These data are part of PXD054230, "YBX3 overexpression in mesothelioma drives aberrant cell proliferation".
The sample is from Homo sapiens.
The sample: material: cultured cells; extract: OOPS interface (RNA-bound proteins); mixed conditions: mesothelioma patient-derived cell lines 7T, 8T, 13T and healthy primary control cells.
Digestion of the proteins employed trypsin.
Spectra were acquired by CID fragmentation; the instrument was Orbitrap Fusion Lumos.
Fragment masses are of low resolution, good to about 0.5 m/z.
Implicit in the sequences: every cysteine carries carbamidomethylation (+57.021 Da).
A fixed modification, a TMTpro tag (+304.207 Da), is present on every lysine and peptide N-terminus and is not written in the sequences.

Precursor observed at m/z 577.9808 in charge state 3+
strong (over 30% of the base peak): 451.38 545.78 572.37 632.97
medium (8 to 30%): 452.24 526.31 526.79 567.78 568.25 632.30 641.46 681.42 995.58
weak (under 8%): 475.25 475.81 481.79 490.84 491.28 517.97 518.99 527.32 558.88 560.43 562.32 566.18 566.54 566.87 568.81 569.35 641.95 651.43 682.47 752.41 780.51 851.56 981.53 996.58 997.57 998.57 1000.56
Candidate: SSSSPTEATEK
P(correct): 98%
Chemical formula: C60[13C]14H124N14[15N]4O28; Calculated mass: 1730.9184 Da; Precursor error: +1.3 ppm; Cleavages seen: 4 of 10; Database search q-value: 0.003; Protein: C-type mannose receptor 2 (MRC2, Q9UBG0); Species: Homo sapiens; Order not shown by the fragments: S1-T6, T9-E10
Peak identities: y1+ 451.38, y1+ isotope 452.24, b7-H2O++ 481.79, b7++ 490.84, b8++ 526.31, y2-H2O+ 562.32, b9-H2O++ 567.78, precursor-H2O+++ 572.37, b10-H2O++ 632.30, b10++ 641.46, y3+ 681.42, y3+ isotope 682.47, y4+ 752.41, b6+ 851.56